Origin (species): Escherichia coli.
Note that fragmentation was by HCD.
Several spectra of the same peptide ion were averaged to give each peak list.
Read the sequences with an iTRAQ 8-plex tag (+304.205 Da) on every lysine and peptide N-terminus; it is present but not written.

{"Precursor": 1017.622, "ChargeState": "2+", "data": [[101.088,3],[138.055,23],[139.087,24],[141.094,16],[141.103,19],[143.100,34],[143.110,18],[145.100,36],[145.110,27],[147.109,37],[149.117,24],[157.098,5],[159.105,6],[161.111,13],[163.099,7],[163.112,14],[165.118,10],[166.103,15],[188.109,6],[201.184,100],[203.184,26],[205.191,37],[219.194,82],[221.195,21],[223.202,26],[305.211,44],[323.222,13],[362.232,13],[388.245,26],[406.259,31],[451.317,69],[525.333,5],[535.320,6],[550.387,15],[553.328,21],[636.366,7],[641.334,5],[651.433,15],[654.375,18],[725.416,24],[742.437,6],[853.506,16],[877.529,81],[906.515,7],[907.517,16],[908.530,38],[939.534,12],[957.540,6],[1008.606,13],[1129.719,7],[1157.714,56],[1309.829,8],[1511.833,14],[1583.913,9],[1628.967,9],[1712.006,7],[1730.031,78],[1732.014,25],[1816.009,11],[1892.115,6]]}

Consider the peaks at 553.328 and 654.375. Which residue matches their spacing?
The gap amounts to 101.047; the matching residue is threonine (T) at residue mass 101.048.

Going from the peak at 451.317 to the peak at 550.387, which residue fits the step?
Measured gap 99.070 versus residue mass 99.068: a match to valine (V).

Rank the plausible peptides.
TFTAKPETVK
Reliability: near certain, 99%
Other candidates: none found

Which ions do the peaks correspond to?
451.317 (y1), 550.387 (y2), 651.433 (y3), 877.529 (y5), 1309.829 (y6), 1628.967 (y9), 406.259 (b1), 553.328 (b2), 654.375 (b3), 725.416 (b4), 1157.714 (b5), 1583.913 (b9), 535.320 (b2-18), 636.366 (b3-18), 525.333 (a2), 1129.719 (a5), 1008.606 (parent-18^2), 305.211 (cleaved tag)

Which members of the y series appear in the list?
y1, y2, y3, y5, y6 and y9.

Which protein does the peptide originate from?
Large ribosomal subunit protein uL13 (rplM, P0AA10), residues 3 to 12.

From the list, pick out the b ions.
b1, b2, b3, b4, b5 and b9.